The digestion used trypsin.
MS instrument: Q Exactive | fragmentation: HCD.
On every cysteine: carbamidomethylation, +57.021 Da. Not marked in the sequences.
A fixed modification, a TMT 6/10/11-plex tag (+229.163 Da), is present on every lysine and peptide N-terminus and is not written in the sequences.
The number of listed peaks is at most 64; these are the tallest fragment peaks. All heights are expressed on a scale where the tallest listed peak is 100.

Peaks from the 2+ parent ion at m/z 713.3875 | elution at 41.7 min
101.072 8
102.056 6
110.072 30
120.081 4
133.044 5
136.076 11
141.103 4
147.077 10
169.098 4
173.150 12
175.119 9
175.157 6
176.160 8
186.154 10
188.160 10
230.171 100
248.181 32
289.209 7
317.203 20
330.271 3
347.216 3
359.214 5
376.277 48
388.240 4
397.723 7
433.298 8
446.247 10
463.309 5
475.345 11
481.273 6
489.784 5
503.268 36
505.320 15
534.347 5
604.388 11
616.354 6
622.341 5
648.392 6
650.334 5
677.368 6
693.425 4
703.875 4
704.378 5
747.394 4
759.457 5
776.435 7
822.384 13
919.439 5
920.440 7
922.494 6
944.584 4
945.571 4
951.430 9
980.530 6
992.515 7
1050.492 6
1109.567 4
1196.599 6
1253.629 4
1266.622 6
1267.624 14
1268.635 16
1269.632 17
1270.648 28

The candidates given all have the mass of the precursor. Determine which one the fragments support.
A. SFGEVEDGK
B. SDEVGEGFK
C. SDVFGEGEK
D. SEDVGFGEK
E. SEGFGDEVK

SEGFGDEVK, listed as E. A count of matched b and y ions gives 8 for A, 4 for B, 5 for C, 7 for D and 13 for E.

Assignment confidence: 0.99
Ion assignments: 376.277 -> y1 | 475.345 -> y2 | 604.388 -> y3 | 776.435 -> y5 | 980.530 -> y7 | 1109.567 -> y8 | 317.203 -> b1 | 446.247 -> b2 | 503.268 -> b3 | 650.334 -> b4 | 822.384 -> b6 | 951.430 -> b7 | 1050.492 -> b8 | 289.209 -> a1 | 622.341 -> a4 | 704.378 -> precursor-H2O 2+ | 102.056 -> imm. E | 120.081 -> imm. F | 230.171 -> intact tag